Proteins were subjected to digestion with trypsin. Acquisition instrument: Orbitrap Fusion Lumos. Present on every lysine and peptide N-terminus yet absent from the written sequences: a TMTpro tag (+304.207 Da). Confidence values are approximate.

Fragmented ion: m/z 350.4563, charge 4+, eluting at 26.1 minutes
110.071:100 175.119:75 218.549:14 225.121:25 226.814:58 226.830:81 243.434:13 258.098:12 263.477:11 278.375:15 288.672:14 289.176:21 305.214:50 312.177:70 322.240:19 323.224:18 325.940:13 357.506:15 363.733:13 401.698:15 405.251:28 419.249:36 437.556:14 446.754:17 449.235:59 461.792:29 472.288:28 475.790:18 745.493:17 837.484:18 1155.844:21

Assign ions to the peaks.
  175.12 y1
  312.18 y2
  449.24 y3
  225.12 y3 2+
  837.48 b4
  419.25 b4 2+
  475.79 b5 2+
  110.07 imm H
  305.21 whole tag

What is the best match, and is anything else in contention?
RFTQIHHR (prob. 98%)

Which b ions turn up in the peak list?
b4 and b5.

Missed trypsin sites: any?
The enzyme failed to cut after R1, giving a count of 1.

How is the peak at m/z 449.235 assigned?
mz=449.235; ion=y3; description=the last 3 residues (HHR), charge 1+

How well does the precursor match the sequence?
m/z calculated: 350.4564. Resulting error: -0.3 ppm.